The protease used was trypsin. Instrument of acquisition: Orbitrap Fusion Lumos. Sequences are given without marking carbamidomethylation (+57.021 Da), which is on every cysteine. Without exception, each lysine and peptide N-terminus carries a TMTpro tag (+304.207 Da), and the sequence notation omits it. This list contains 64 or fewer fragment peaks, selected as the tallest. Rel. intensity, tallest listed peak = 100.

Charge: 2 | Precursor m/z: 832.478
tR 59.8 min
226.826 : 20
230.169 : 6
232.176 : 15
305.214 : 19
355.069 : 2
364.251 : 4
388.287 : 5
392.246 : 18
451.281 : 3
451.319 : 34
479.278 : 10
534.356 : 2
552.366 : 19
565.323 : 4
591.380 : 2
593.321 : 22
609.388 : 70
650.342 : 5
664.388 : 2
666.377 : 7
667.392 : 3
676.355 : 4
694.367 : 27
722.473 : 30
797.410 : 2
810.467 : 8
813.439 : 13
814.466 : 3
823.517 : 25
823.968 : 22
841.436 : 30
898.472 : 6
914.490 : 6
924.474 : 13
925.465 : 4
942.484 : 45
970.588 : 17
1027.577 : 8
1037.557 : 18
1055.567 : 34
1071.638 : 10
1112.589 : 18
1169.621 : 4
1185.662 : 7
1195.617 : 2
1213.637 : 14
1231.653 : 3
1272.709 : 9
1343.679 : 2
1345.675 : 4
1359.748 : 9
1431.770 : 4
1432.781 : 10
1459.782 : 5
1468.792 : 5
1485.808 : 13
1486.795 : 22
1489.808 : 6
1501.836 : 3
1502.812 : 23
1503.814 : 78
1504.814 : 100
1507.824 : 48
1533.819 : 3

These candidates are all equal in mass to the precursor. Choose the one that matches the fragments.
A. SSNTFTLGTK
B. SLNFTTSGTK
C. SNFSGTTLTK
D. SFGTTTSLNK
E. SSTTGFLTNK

Pick A, SSNTFTLGTK. Matched b and y fragment ions: 17 for A, 8 for B, 8 for C, 4 for D and 6 for E.

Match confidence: 0.99
Annotation:
451.319: y1
552.366: y2
609.388: y3
722.473: y4
823.517: y5
970.588: y6
1071.638: y7
1272.709: y9
392.246: b1
479.278: b2
593.321: b3
694.367: b4
841.436: b5
942.484: b6
1055.567: b7
1112.589: b8
1213.637: b9
534.356: y2-H2O
591.380: y3-H2O
676.355: b4-H2O
924.474: b6-H2O
925.465: b6-NH3
1037.557: b7-H2O
1195.617: b9-H2O
364.251: a1
451.281: a2
565.323: a3
666.377: a4
813.439: a5
914.490: a6
1027.577: a7
823.968: precursor-NH3++
305.214: cleaved tag